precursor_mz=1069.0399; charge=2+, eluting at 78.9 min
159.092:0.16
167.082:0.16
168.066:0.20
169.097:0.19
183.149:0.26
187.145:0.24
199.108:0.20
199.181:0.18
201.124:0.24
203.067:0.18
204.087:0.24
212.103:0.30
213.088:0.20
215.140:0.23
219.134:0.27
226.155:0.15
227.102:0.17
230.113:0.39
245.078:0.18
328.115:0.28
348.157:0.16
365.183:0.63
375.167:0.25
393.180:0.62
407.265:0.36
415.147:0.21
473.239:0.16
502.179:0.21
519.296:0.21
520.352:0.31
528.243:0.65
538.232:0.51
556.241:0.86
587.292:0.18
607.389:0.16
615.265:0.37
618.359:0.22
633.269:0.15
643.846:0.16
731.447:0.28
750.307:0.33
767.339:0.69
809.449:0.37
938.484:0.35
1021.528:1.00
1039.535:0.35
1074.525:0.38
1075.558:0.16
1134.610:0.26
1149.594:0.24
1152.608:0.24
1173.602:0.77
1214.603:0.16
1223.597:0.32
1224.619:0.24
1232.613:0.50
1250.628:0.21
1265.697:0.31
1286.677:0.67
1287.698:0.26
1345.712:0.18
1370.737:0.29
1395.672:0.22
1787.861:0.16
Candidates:
  TAGYYPNPPLVLSSDETLIS: 90%
Molecular formula: C97H149N21O33 | Calculated mass: 2136.0627 Da | Error: +1.2 ppm | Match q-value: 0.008 | Species: Homo sapiens | Cleavage: one end was not made by the enzyme | Stretches of unproven order: T1-G3, P6-N7, P8-L10, S13-L18, I19-S20
Marked peaks:
159.092:0.16 ?
167.082:0.16 ?
168.066:0.20 ?
169.097:0.19 ?
183.149:0.26 ?
187.145:0.24 ?
199.108:0.20 ?
199.181:0.18 ?
201.124:0.24 y2-18
203.067:0.18 ?
204.087:0.24 ?
212.103:0.30 b3-18
213.088:0.20 ?
215.140:0.23 ?
219.134:0.27 y2
226.155:0.15 ?
227.102:0.17 ?
230.113:0.39 b3
245.078:0.18 ?
328.115:0.28 ?
348.157:0.16 ?
365.183:0.63 a4
375.167:0.25 b4-18
393.180:0.62 b4
407.265:0.36 internal PPLV
415.147:0.21 ?
473.239:0.16 ?
502.179:0.21 ?
519.296:0.21 internal PNPPL
520.352:0.31 internal PPLVL
528.243:0.65 a5
538.232:0.51 b5-18
556.241:0.86 b5
587.292:0.18 ?
607.389:0.16 ?
615.265:0.37 ?
618.359:0.22 internal PNPPLV
633.269:0.15 ?
643.846:0.16 ?
731.447:0.28 ?
750.307:0.33 b7-17
767.339:0.69 b7
809.449:0.37 ?
938.484:0.35 ?
1021.528:1.00 ?
1039.535:0.35 ?
1074.525:0.38 b10
1075.558:0.16 ?
1134.610:0.26 ?
1149.594:0.24 ?
1152.608:0.24 ?
1173.602:0.77 b11
1214.603:0.16 ?
1223.597:0.32 ?
1224.619:0.24 ?
1232.613:0.50 ?
1250.628:0.21 ?
1265.697:0.31 ?
1286.677:0.67 b12
1287.698:0.26 ?
1345.712:0.18 ?
1370.737:0.29 y13
1395.672:0.22 ?
1787.861:0.16 b17-18

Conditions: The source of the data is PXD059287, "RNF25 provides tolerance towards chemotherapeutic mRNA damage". The sample comes from Homo sapiens. Recorded for this sample: strain: HAP1; material: cells; dose: 5 µM; time: 4 hours; extract: diGly (ubiquitin remnant) peptide enrichment. enzyme=trypsin. The mass spectrometer used was Q Exactive Plus, with HCD as the fragmentation method.